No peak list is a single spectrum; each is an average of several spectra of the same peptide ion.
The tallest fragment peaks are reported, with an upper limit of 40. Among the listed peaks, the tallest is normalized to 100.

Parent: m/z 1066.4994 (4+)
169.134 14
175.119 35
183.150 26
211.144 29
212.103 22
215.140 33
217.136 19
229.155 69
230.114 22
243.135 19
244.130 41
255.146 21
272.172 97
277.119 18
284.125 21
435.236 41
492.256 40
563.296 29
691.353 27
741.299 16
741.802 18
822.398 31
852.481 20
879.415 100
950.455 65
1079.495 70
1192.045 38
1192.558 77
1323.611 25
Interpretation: DVGENDYHGGDGPVSVTTSKPGVNPLFEAMIEAGMQAGYPR (confidence 90%)
Chemical formula: C184H280N50O63S2
Intensity explained: 85%
Residues whose order the peaks leave open: D1-N24, P25-A29, M30-I31
Fragment assignments: 175.119 (y1) | 183.150 (PL-CO internal) | 211.144 (PL internal) | 212.103 (NP internal) | 215.140 (IE-CO internal) | 243.135 (IE internal) | 244.130 (a3) | 255.146 (y2-NH3) | 272.172 (y2) | 277.119 (FE internal) | 435.236 (y3) | 492.256 (y4) | 563.296 (y5) | 691.353 (y6) | 741.299 (b15-H2O++) | 741.802 (b15-H2O++ isotope) | 822.398 (y7) | 879.415 (y8) | 950.455 (y9) | 1079.495 (y10) | 1192.045 (b24++) | 1192.558 (b24++ isotope) | 1323.611 (y12)

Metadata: Organism of origin: Escherichia coli. Frag. method: HCD.